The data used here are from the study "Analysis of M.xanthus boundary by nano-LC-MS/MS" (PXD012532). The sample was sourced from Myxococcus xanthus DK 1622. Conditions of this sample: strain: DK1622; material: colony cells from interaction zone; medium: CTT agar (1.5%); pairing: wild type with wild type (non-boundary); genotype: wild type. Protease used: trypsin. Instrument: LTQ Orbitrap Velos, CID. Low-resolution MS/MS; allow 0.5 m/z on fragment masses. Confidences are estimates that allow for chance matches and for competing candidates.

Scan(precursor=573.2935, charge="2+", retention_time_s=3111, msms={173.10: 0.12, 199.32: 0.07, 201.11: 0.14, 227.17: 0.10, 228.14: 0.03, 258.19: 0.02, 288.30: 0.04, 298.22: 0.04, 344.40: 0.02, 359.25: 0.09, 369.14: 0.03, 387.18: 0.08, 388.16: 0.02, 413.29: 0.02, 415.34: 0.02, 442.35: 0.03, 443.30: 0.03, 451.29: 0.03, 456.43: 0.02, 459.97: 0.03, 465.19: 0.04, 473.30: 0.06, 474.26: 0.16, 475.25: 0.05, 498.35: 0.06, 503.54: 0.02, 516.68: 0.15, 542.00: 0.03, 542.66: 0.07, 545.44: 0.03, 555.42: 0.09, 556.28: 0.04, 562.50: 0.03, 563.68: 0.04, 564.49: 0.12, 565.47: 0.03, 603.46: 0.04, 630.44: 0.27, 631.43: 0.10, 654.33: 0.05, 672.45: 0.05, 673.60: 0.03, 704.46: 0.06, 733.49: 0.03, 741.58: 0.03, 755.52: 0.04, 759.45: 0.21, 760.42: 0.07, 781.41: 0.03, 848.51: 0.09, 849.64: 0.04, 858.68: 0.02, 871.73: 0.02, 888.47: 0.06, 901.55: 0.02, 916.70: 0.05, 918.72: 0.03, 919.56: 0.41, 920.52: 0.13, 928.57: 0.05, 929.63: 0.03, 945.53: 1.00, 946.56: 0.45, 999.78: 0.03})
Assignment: TVGEEGVDALR (99%)
Modified residues: none; Chemical formula: C47H80N14O19; Calculated monoisotopic mass: 1144.5724 Da; Precursor mass error: +0.0 ppm; Matched intensity: 59%; Protein: Transporter (MXAN_6976, Q1CWY2); Protein positions: 25-35; Taxon: Myxococcus xanthus; Cleavage: one end was not made by the enzyme; Order not shown by the fragments: T1-V2, G6-V7, L10-R11
Assigned peaks: 173.10 a2; 201.11 b2; 258.19 b3; 288.30 y2; 359.25 y3; 369.14 b4-H2O; 387.18 b4; 388.16 b4 iso1; 473.30 y9(2+); 474.26 y4; 475.25 y4 iso1; 564.49 precursor-H2O(2+); 630.44 y6; 631.43 y6 iso1; 654.33 b7-H2O; 672.45 b7; 673.60 b7 iso1; 759.45 y7; 760.42 y7 iso1; 888.47 y8; 945.53 y9; 946.56 y9 iso1